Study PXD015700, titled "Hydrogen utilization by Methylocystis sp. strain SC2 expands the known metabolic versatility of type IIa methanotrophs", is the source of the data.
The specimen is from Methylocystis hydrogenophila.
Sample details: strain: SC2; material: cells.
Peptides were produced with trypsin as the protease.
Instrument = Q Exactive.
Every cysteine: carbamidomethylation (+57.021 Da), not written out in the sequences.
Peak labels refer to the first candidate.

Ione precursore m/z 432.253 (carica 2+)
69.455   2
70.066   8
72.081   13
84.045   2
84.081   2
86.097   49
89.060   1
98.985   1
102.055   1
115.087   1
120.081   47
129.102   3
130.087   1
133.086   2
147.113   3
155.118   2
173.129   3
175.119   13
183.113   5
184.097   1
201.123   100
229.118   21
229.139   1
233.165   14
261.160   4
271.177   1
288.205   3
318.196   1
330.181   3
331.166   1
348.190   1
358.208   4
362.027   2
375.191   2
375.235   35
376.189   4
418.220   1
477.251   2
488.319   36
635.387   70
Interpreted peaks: 175.119 -> y_1 +R, 288.205 -> y_2 +I, 375.235 -> y_3 +S, 488.319 -> y_4 +I, 635.387 -> y_5 +F, 318.196 -> y_5^2, 229.118 -> b_2 +DL, 376.189 -> b_3 +F, 271.177 -> y_2-17, 358.208 -> y_3-17, 201.123 -> a_2, 348.190 -> a_3, 233.165 -> int LF-28, 261.160 -> int LF, 86.097 -> Imm-L/I, 120.081 -> Imm-F
Shortlist:
- DLFISIR: 95%
Molecular formula: C40H66N10O11; Calculated mass: 862.4913 Da; Cleavages seen: 5 of 6; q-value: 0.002; Source protein: TonB-dependent receptor (F7D13_10790, A0ABX6EMH0); Position in protein: 107-113; Observed mass: 862.491 Da; Order not shown by the fragments: D1-L2